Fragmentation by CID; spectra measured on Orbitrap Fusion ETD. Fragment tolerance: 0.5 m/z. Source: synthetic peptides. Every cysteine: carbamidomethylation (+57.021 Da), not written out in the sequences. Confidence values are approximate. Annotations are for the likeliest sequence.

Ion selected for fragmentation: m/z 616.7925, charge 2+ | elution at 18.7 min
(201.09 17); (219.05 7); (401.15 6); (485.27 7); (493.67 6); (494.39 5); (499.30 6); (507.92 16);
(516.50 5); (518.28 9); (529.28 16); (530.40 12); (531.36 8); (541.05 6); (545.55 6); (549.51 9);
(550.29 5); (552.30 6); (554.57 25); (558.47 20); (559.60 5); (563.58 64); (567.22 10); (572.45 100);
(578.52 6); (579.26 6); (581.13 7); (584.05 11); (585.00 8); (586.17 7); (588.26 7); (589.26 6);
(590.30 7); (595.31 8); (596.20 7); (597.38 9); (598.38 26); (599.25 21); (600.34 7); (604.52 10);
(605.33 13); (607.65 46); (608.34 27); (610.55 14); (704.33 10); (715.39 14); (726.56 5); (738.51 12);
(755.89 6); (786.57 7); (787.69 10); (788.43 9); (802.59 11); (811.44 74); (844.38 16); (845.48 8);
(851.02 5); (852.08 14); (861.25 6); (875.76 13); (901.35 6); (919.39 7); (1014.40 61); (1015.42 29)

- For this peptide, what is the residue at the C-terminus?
  It is alanine (A).

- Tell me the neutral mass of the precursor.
  In daltons, 1231.570, from (m/z − 1.00728) × 2.

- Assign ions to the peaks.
  * 572.45 = b12^2
* 1014.40 = b11
* 607.65 = precursor-H2O^2
* 1015.42 = b11+i
* 201.09 = y2-H2O
* 529.28 = b6
* 844.38 = b9
* 507.92 = b11^2
* 715.39 = b8
* 704.33 = y7
* 518.28 = y5
* 845.48 = b9+i
* 588.26 = y12^2
* 219.05 = y2
* 919.39 = y9
* 401.15 = b5

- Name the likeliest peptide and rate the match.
  - GKGASQGEEGLEA | 0.99

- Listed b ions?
  b5, b6, b8, b9, b11 and b12.

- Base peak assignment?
  The identity of the m/z 572.45 peak is b12^2: the first 12 residues (GKGASQGEEGLE), charge 2+.

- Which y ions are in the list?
  y2, y5, y7, y9 and y12.